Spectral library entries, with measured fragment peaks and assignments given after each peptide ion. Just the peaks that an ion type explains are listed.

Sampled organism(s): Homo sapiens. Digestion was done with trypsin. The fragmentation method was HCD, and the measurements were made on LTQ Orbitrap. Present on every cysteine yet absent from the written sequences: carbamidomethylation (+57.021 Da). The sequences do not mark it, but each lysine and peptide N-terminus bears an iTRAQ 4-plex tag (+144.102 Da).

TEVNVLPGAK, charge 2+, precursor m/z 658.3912
Mz 127.086 Int 2 <int PG-CO>
Mz 145.108 Int 5 <intact tag>
Mz 155.081 Int 1 <int PG>
Mz 218.161 Int 4 <a1>
Mz 246.155 Int 4 <b1>
Mz 274.187 Int 1 <y1-NH3>
Mz 291.213 Int 16 <y1>
Mz 347.202 Int 2 <a2>
Mz 362.250 Int 9 <y2>
Mz 375.198 Int 10 <b2>
Mz 419.272 Int 10 <y3>
Mz 446.271 Int 5 <a3>
Mz 474.266 Int 14 <b3>
Mz 498.315 Int 3 <y4-H2O>
Mz 516.324 Int 100 <y4>
Mz 560.314 Int 1 <a4>
Mz 588.309 Int 22 <b4>
Mz 629.408 Int 15 <y5>
Mz 649.387 Int 2 <parent-H2O++>
Mz 649.883 Int 5 <parent-NH3++>
Mz 687.377 Int 20 <b5>
Mz 728.478 Int 3 <y6>
Mz 800.462 Int 6 <b6>
Mz 842.519 Int 3 <y7>
Confidence in the match: high, 99%

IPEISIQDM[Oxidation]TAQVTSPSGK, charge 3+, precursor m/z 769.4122
Mz 157.097 Int 3 <int SP-CO>
Mz 167.082 Int 3 <int SP-H2O>
Mz 185.092 Int 3 <int SP>
Mz 199.108 Int 7 <int PE-CO>
Mz 227.103 Int 22 <int PE>
Mz 230.202 Int 5 <a1>
Mz 244.092 Int 4 <int QD>
Mz 258.197 Int 9 <b1>
Mz 263.070 Int 4 <int DM[Oxidation]>
Mz 291.217 Int 23 <y1>
Mz 340.186 Int 9 <int PEI>
Mz 348.239 Int 27 <y2>
Mz 417.261 Int 4 <y3-H2O>
Mz 435.271 Int 24 <y3>
Mz 484.292 Int 24 <b3>
Mz 514.314 Int 7 <y4-H2O>
Mz 532.324 Int 100 <y4>
Mz 569.379 Int 3 <a4>
Mz 597.375 Int 18 <b4>
Mz 619.356 Int 48 <y5>
Mz 666.398 Int 19 <b5-H2O>
Mz 684.408 Int 10 <b5>
Mz 702.393 Int 3 <y6-H2O>
Mz 720.403 Int 63 <y6>
Mz 779.482 Int 14 <b6-H2O>
Mz 797.494 Int 3 <b6>
Mz 819.472 Int 13 <y7>
Mz 925.551 Int 4 <b7>
Mz 947.532 Int 3 <y8>
Confidence in the match: high, 99%